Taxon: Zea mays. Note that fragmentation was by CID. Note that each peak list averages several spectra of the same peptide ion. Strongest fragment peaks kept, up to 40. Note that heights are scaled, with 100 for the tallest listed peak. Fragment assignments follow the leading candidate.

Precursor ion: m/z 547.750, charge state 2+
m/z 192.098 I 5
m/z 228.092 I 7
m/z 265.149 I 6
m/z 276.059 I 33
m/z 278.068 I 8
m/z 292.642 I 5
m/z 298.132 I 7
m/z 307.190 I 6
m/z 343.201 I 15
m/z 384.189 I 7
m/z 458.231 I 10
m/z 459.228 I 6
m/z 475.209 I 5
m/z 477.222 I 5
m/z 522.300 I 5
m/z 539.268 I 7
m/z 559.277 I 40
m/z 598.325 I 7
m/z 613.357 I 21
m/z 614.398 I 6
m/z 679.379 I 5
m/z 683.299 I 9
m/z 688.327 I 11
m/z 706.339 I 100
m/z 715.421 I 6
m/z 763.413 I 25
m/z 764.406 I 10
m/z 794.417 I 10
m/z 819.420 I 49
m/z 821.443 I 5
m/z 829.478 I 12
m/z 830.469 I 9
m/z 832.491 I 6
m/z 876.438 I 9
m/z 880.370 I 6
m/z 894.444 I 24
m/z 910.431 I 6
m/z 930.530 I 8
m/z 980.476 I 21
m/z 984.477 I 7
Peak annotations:
| m/z | ion |
|---|---|
| 343.201 | y3 |
| 458.231 | y4 |
| 559.277 | y5 |
| 706.339 | y6 |
| 819.420 | y7 |
| 276.059 | b2 |
| 688.327 | y6-H2O |
| 477.222 | int LFTD |
| 459.228 | y4 iso1 |
Best candidate: DC[+57.0215]LFTDPAR - confident
Formula: C46H71N13O16S
Theoretical neutral mass: 1093.4862 Da
Intensity explained: 49%
Cleavages seen: 5 of 8